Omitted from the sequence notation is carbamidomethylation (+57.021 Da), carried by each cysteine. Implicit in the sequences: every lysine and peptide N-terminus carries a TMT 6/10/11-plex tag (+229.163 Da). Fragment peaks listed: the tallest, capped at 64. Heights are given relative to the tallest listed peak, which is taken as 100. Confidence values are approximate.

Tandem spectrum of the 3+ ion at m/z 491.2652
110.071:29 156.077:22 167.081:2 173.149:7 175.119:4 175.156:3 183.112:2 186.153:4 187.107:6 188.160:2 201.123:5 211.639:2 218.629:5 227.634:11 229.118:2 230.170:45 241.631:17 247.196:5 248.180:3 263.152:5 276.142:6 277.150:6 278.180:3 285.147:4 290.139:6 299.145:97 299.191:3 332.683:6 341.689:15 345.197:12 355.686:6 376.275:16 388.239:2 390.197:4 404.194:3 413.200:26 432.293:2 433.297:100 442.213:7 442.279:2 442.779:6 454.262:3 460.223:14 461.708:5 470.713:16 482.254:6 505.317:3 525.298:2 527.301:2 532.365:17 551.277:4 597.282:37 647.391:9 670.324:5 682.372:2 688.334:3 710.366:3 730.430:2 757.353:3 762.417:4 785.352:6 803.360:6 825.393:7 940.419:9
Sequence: HN[Deamidated]DLDDVGK [0.95]
Theoretical neutral mass: 1470.7720 Da
Intensity explained: 69%
Backbone bonds with an ion: 7 of 8
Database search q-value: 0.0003
Source protein: Alanine--tRNA ligase, cytoplasmic (AARS1, P49588)
Organism: Homo sapiens
Fragment matches:
  110.07 immonium H
  201.12 DL-CO internal
  229.12 DL internal
  230.17 whole tag
  241.63 b2++
  290.14 b3-H2O++
  299.15 b3++
  355.69 b4++
  376.28 y1
  404.19 b5-H2O++
  413.20 b5++
  433.30 y2
  454.26 a2
  461.71 b6-H2O++
  470.71 b6++
  482.25 b2
  532.37 y3
  597.28 b3
  647.39 y4
  682.37 a4
  710.37 b4
  762.42 y5
  825.39 b5
  940.42 b6

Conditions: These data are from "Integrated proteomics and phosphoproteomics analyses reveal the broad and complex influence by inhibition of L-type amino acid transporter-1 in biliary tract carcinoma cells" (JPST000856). The biological material was derived from Homo sapiens. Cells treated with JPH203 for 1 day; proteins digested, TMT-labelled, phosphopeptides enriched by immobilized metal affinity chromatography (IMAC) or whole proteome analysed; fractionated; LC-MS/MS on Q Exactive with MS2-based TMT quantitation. The sample: strain: HuCCT1; material: biliary tract cancer cells; extract: IMAC phosphopeptide enrichment. The protein sample was treated with trypsin for digestion. Acquired on Q Exactive.